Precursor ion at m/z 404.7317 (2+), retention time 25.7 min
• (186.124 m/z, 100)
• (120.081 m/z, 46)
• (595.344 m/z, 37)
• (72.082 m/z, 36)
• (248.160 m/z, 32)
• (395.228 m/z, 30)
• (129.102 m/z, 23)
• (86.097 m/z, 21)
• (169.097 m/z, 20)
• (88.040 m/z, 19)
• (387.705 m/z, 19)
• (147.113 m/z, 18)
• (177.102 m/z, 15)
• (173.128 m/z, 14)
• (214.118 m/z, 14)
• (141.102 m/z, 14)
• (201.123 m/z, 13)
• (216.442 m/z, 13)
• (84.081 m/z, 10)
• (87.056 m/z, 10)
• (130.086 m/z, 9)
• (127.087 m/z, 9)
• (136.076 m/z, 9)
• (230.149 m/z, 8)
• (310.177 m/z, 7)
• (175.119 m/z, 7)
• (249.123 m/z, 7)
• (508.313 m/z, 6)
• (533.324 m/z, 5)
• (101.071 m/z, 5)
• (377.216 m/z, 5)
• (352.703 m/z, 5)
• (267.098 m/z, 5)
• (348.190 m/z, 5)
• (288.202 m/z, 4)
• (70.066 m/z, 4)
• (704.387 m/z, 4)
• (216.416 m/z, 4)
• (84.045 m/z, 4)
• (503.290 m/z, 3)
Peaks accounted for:
mz,ion
147.113,y1 +K
248.160,y2 +T
395.228,y3 +F
508.313,y4 +I
595.344,y5 +S
214.118,b2 +NV
129.102,y1-H2O
130.086,y1-NH3
230.149,y2-H2O
377.216,y3-H2O
87.056,a1
186.124,a2
173.128,int. SI-CO
201.123,int. SI
249.123,int. FT
348.190,int. SIF
72.082,immonium V
84.081,immonium K-NH3
86.097,immonium L/I
120.081,immonium F
Putative IDs: {"NVSIFTK": 0.99}
Formula: C37H61N9O11
Calculated mass: 807.4491 Da
Cleavages seen: 5 of 6
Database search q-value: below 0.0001
Measured neutral mass: 807.449 Da

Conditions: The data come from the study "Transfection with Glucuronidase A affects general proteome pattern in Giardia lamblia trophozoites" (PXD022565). Sample organism: Giardia duodenalis assemblage B. The sample: strain: WBC6; material: trophozoites; genotype: wild type (untransfected); medium: modified TYI-S-33. Proteins were subjected to digestion with trypsin. The spectra come from Q Exactive HF, and fragmentation was by HCD.